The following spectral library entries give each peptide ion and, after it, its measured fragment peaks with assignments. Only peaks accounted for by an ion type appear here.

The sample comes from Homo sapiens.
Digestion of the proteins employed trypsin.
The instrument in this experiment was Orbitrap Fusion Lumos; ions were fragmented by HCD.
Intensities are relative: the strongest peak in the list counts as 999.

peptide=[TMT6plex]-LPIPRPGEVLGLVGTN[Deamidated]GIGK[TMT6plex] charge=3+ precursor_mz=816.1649
230.170 / 893 (intact tag)
315.259 / 331 (a1+)
343.255 / 700 (b1+)
376.277 / 322 (y1+)
433.297 / 304 (y2+)
553.392 / 152 (b3+)
603.402 / 518 (y4+)
679.925 / 101 (b11++)
718.433 / 139 (y5+)
736.467 / 189 (b12++)
736.969 / 197 (b12++ M+1)
785.995 / 103 (b13++)
786.499 / 165 (b13++ M+1)
810.487 / 129 (precursor-NH3+++)
814.506 / 127 (b14++)
819.480 / 111 (y6+)
876.502 / 304 (y7+)
922.552 / 134 (b16++)
975.570 / 125 (y8+)
1007.596 / 81 (b18++)
1052.619 / 548 (y19++)
1053.125 / 999 (y19++ M+1)
1145.689 / 321 (y10+)
How sure: confident, 99%

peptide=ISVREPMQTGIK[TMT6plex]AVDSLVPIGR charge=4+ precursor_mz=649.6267
173.128 / 78 (a2+)
175.119 / 111 (y1+)
183.149 / 100 (int. PI-CO)
201.123 / 56 (b2+)
211.144 / 47 (int. PI)
221.642 / 148 (y4++)
230.170 / 152 (intact tag)
232.140 / 70 (y2+)
345.225 / 76 (y3+)
424.267 / 46 (y4-H2O+)
425.252 / 98 (y4-NH3+)
442.277 / 999 (y4+)
528.371 / 91 (int. GIK[TMT6plex])
541.346 / 190 (y5+)
585.336 / 94 (b5+)
629.416 / 54 (int. TGIK[TMT6plex])
643.400 / 53 (int. K[TMT6plex]AVD)
654.430 / 39 (y6+)
682.390 / 46 (b6+)
692.431 / 138 (y11++)
741.461 / 237 (y7+)
748.971 / 55 (y12++)
777.481 / 197 (y13++)
785.445 / 196 (b12++)
799.129 / 55 (y20+++)
799.468 / 97 (y20+++ M+1)
813.432 / 237 (b7+)
820.971 / 146 (b13++)
828.000 / 201 (y14++)
828.144 / 115 (y21+++)
856.490 / 310 (y8+)
870.503 / 58 (b14++)
883.523 / 45 (y15-NH3++)
892.031 / 54 (y15++)
892.530 / 66 (y15++ M+1)
928.019 / 197 (b15++)
941.488 / 111 (b8+)
955.555 / 71 (y9+)
957.547 / 55 (y16++)
962.529 / 169 (b16-H2O++)
971.534 / 228 (b16++)
1019.573 / 60 (b17-NH3++)
1026.594 / 68 (y10+)
1028.078 / 64 (b17++)
1028.580 / 90 (b17++ M+1)
1099.557 / 74 (b10+)
How sure: confident, 99%

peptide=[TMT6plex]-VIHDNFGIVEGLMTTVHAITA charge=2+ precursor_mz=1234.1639
110.071 / 538 (Imm-H)
181.108 / 105 (int. HA-CO)
209.103 / 473 (int. HA)
230.170 / 289 (intact tag)
286.139 / 61 (int. VEG)
301.244 / 154 (a1+)
308.172 / 100 (int. VHA)
322.187 / 203 (int. HAI)
329.239 / 520 (b1+)
409.221 / 65 (int. TVHA)
442.323 / 388 (b2+)
512.283 / 278 (y5+)
551.387 / 77 (a3+)
579.383 / 186 (b3+)
677.374 / 210 (b10++)
694.409 / 430 (b4+)
697.375 / 69 (b11-NH3++)
705.883 / 898 (b11++)
706.385 / 999 (b11++ M+1)
762.424 / 525 (b12++)
762.927 / 649 (b12++ M+1)
808.453 / 190 (b5+)
827.946 / 164 (b13++)
828.445 / 323 (b13++ M+1)
869.456 / 141 (b14-H2O++)
869.965 / 323 (b14-NH3++)
919.989 / 134 (b15-H2O++)
920.489 / 363 (b15-NH3++)
927.520 / 78 (a6+)
955.522 / 164 (b6+)
1012.542 / 187 (b7+)
1047.067 / 66 (b17++)
1074.062 / 59 (b18-NH3++)
1097.628 / 94 (a8+)
1098.627 / 107 (a8+ M+1)
1125.625 / 440 (b8+)
1224.694 / 233 (b9+)
1225.688 / 257 (b9+ M+1)
1353.738 / 156 (b10+)
1523.835 / 109 (b12+)
How sure: confident, 99%

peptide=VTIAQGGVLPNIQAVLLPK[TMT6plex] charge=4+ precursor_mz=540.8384
173.128 / 28 (a2+)
183.112 / 20 (b2-H2O+)
200.103 / 30 (int. AQ)
201.123 / 38 (b2+)
212.102 / 93 (int. PN)
215.139 / 22 (int. TI)
230.170 / 112 (intact tag)
237.168 / 293 (y2++)
296.197 / 57 (b3-H2O+)
299.171 / 29 (int. QAV)
313.188 / 28 (int. IAQ)
325.188 / 76 (int. LPN)
376.276 / 250 (y1+)
385.244 / 35 (b4+)
453.246 / 97 (int. PNIQ)
473.329 / 999 (y2+)
513.306 / 22 (b5+)
524.283 / 89 (int. PNIQA)
586.413 / 81 (y3+)
609.340 / 42 (b7-H2O+)
623.353 / 61 (int. PNIQAV)
627.348 / 39 (b7+)
699.497 / 61 (y4+)
708.410 / 53 (b8-H2O+)
726.415 / 76 (b8+)
798.568 / 37 (y5+)
821.494 / 23 (b9-H2O+)
839.496 / 76 (b9+)
869.603 / 24 (y6+)
1050.592 / 40 (b11+)
How sure: confident, 99%